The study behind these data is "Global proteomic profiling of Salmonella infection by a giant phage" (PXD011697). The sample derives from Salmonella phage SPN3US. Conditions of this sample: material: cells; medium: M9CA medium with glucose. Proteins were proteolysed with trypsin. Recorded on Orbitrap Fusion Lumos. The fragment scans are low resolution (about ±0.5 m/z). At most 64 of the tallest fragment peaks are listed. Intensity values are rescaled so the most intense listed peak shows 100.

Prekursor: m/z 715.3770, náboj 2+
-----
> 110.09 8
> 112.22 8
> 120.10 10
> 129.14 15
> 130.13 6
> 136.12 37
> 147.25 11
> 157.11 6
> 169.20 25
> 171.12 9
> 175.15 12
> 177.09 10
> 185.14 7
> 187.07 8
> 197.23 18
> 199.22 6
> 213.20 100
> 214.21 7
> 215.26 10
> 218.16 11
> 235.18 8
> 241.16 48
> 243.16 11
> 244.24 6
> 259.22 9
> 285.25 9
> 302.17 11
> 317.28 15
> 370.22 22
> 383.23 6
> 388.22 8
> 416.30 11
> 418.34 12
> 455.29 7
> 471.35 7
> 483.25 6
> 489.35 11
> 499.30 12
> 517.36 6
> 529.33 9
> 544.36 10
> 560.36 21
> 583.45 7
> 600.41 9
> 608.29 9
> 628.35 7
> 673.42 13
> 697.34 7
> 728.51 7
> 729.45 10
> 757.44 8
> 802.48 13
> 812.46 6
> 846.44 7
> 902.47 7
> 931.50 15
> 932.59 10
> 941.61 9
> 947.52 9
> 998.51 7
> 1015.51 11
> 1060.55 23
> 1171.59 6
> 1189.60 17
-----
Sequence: [Delta:H(2)C(2)]-TLEEEEIAATVAK (fair, 80%)
Precursor neutral mass: 1428.739 Da
Peak assignments:
129.14: y1-18
147.25: y1
213.20: a2
218.16: y2
241.16: b2
317.28: y3
370.22: b3
418.34: y4
489.35: y5
499.30: b4
560.36: y6
628.35: b5
673.42: y7
757.44: b6
802.48: y8
931.50: y9
932.59: y9 13C
941.61: b8
1060.55: y10
1171.59: y11-18
1189.60: y11